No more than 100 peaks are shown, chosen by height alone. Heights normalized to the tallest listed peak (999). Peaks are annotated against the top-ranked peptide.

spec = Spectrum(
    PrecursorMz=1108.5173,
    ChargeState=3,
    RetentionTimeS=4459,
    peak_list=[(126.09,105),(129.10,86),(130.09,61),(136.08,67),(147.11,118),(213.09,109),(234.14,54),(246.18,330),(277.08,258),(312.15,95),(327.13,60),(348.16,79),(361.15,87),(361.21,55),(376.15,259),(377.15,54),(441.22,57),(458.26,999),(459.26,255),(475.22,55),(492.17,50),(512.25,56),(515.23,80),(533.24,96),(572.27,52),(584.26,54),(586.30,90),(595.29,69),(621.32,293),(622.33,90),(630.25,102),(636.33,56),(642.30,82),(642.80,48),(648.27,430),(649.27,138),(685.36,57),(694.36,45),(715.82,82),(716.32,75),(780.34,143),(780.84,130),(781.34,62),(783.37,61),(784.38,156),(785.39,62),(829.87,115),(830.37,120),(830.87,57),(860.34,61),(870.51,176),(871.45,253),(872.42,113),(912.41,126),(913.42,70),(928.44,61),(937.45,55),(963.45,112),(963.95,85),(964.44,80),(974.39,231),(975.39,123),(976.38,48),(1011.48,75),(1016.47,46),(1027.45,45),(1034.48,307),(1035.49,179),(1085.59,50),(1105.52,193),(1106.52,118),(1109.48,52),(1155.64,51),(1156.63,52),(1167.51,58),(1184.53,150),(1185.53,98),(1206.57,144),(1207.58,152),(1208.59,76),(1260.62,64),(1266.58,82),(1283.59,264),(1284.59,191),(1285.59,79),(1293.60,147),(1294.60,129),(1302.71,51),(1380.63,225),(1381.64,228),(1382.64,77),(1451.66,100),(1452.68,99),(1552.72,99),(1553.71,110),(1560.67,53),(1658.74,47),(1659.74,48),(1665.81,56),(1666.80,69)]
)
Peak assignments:
* 147.11 = y(1)
* 246.18 = y(2)
* 361.21 = y(3)
* 458.26 = y(4)
* 621.32 = y(5)
* 784.38 = y(6)
* 1034.48 = y(8)
* 1105.52 = y(9)
* 1206.57 = y(10)
* 1293.60 = y(11)
* 1380.63 = y(12)
* 1451.66 = y(13)
* 1552.72 = y(14)
* 1665.81 = y(15)
* 361.15 = b(4)
* 533.24 = b(6)
* 648.27 = b(7)
* 860.34 = b(9)
* 974.39 = b(10)
* 1184.53 = b(12)
* 1283.59 = b(13)
* 1658.74 = b(16)
* 130.09 = y(1)-17
* 1016.47 = y(8)-18
* 515.23 = b(6)-18
* 630.25 = b(7)-18
* 1167.51 = b(12)-17
* 1266.58 = b(13)-17
* 129.10 = a(2)
* 213.09 = int DP
* 277.08 = int M[+15.9949]E
* 312.15 = int PDV
* 327.13 = int YY
* 376.15 = int VM[+15.9949]E
* 377.15 = int GM[+15.9949]TA
* 475.22 = int VM[+15.9949]EV
* 636.33 = int PDNPLV
* 685.36 = int PLVM[+15.9949]EV
* 136.08 = immonium Y
* 459.26 = y(4) M+1
* 622.33 = y(5) M+1
* 649.27 = b(7) M+1
* 785.39 = y(6) M+1
* 975.39 = b(10) M+1
* 1035.49 = y(8) M+1
* 1106.52 = y(9) M+1
* 1185.53 = b(12) M+1
* 1207.58 = y(10) M+1
* 1208.59 = y(10) M+2
* 1284.59 = b(13) M+1
* 1285.59 = b(13) M+2
* 1294.60 = y(11) M+1
* 1381.64 = y(12) M+1
* 1382.64 = y(12) M+2
* 1452.68 = y(13) M+1
* 1553.71 = y(14) M+1
* 1659.74 = b(16) M+1
* 1666.80 = y(15) M+1
Peptide: GVGM[+15.9949]TADPDNPLVM[+15.9949]EVLTASSTAYSYYPDVK
Estimated confidence: 0.99
PTMs: oxidation on M4 and oxidation on M14
Monoisotopic mass: 3322.5261 Da
Precursor mass error: +1.2 ppm
Protein match: Dolichyl-diphosphooligosaccharide--protein glycosyltransferase 48 kDa subunit (ddost, A0A2B4SLH7)
Protein positions: 186-216
Organism: Stylophora pistillata
Order not fixed by the main ion series: G1-M4, T5-A6, P8-D9, P11-L12, M14-V16, Y24-S25

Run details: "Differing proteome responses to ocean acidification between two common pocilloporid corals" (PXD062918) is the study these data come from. The biological material was derived from Stylophora pistillata. Sample conditions: material: whole body tissue; treatment: seawater pCO2 ~940 ppm; time: 62 days; medium: seawater at 28 C; method: Q Exactive HF, label-free. Enzyme used for proteolysis: trypsin. The fragmentation method was HCD.